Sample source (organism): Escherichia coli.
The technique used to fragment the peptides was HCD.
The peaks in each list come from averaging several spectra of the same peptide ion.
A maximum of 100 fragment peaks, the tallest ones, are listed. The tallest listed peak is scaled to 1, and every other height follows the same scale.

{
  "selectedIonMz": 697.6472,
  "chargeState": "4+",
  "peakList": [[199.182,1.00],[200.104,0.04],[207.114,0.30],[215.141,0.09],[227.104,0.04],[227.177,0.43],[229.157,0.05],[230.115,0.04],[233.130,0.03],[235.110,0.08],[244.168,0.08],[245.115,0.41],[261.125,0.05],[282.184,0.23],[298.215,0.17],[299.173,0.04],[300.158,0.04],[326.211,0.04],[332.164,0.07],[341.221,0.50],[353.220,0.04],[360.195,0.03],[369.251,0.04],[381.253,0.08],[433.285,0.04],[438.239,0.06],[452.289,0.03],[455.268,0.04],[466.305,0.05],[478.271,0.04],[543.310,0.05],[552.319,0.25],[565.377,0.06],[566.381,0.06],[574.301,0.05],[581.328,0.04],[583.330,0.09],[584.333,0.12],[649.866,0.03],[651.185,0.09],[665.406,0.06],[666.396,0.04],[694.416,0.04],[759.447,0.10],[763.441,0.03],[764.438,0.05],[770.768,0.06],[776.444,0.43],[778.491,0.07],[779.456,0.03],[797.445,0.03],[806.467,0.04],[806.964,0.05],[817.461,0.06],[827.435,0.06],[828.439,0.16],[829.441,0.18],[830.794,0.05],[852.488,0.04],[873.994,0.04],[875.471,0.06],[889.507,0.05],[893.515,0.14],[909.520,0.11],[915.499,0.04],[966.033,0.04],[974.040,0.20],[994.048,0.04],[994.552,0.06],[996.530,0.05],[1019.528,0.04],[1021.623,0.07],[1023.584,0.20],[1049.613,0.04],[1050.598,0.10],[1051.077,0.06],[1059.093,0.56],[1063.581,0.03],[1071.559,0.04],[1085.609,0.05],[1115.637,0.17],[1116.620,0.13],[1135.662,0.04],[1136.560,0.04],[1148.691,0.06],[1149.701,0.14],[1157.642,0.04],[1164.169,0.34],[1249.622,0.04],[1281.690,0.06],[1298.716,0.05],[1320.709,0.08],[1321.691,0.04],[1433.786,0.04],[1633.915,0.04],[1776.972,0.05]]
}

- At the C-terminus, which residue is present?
  Residue: lysine (K).

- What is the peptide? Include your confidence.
  LIAYPIAVEALSLIYNKDLLPNPPK with a sodium ion in place of a proton (+21.982 Da); the site is not settled
Reliability: 99%

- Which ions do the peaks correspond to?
  a2 = 199.182, internal AY-CO = 207.114, b2 = 227.177, internal YP-CO = 233.130, internal AY = 235.110, y2 = 244.168, internal YP = 261.125, internal PIA = 282.184, b3 = 298.215, internal AYP = 332.164, y3 = 341.221, internal PIAV = 381.253, y4-NH3 = 438.239, y4 = 455.268, y5 = 552.319, y11²⁺ = 649.866, y6 = 665.406, y21³⁺ = 776.444, y7 = 778.491, y14²⁺ = 806.467, y14²⁺ M+1 = 806.964, y22³⁺ = 830.794, y8 = 893.515, y17²⁺ = 974.040, y9 = 1021.623, y18²⁺ = 1023.584, y19²⁺ = 1059.093, b10 = 1063.581, y20²⁺ = 1115.637, y10 = 1135.662, y21²⁺ = 1164.169, y11-NH3 = 1281.690, y11 = 1298.716

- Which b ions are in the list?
  b2, b3 and b10.

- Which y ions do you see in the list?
  y2, y3, y4, y5, y6, y7, y8, y9, y10, y11, y14, y17, y18, y19, y20, y21 and y22.

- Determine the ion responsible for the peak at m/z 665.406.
  The annotation at m/z 665.406 is y6, which stands for the last 6 residues (LPNPPK), charge 1+.